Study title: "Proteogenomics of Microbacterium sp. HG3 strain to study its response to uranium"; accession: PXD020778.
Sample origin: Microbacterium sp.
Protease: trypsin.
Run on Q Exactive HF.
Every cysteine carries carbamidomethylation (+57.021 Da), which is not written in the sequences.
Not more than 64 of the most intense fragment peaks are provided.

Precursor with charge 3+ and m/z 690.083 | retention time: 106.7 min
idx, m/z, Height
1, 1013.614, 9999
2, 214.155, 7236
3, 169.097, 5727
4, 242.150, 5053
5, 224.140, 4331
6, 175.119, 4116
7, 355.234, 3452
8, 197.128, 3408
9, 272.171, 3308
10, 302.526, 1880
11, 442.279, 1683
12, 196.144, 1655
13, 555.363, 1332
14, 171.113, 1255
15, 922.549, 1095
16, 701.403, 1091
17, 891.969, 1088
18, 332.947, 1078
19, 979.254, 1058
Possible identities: {"QLLPALGSFKPTFLLAVPR": "high"}
Explained intensity: 85% | Bonds covered: 7 of 18 | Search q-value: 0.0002 | Measured neutral mass: 2067.227 Da | Residues whose order the peaks leave open: Q1-L2, P4-K10, P11-L14, A16-V17
Identified fragments:
| m/z | ion |
|---|---|
| 169.097 | int(PA) |
| 171.113 | int(LG) |
| 175.119 | y1 |
| 197.128 | int(VP) |
| 214.155 | a2 |
| 224.140 | b2-H2O |
| 242.150 | b2 |
| 272.171 | y2 |
| 355.234 | b3 |
| 442.279 | y4 |
| 555.363 | y5 |
| 1013.614 | y9 |